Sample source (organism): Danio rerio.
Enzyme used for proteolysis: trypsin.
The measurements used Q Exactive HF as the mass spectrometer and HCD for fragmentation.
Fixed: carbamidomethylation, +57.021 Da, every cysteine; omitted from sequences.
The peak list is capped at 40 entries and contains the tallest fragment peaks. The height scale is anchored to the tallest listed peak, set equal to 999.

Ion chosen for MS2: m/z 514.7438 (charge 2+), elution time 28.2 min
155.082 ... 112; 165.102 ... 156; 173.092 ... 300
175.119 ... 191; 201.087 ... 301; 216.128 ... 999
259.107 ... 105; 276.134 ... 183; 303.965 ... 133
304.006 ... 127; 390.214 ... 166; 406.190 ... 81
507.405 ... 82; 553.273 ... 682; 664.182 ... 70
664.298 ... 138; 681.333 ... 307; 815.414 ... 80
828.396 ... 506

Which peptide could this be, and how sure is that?
AEFQYSQR (firm, 99%)

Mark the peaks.
mz,ion
173.09,a2
175.12,y1
201.09,b2
276.13,internal FQ
390.21,y3
406.19,y6-NH3++
553.27,y4
681.33,y5
828.40,y6

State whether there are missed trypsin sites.
No, none.